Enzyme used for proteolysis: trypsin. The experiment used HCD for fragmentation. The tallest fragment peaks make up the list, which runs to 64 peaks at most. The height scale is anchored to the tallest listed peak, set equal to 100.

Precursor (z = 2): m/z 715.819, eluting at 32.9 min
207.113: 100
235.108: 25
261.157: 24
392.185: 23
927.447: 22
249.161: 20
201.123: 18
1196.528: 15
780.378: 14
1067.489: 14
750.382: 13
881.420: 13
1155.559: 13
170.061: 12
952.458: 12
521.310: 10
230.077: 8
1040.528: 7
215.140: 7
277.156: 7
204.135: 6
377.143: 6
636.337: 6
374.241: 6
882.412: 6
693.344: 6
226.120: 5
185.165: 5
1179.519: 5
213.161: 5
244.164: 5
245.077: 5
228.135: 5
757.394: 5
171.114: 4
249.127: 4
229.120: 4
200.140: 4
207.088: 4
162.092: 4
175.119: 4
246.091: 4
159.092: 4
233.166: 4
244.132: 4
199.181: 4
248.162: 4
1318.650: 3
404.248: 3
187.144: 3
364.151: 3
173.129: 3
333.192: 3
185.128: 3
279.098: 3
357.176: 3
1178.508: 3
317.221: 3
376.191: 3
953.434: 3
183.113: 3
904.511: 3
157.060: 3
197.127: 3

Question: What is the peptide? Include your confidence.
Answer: SFEDAMNDFINK [0.99]

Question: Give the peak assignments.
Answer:
207.113  a2
235.108  b2
261.157  y2
1196.528  y10
1067.489  y9
750.382  y6
881.420  y7
952.458  y8
521.310  y4
230.077  internal ND
636.337  y5
374.241  y3
245.077  internal ED
228.135  internal IN
200.140  internal IN-CO
246.091  internal MN
244.132  y2-NH3
364.151  b3
1178.508  y10-H2O
376.191  internal DFI
Likely also present: LYDIFSSSDSIGK [z=2] - y2 204.135, b2 277.156, y3 317.221, b3 392.185, y7 693.344, y8 780.378, y9 927.447, y10 1040.528, y11 1155.559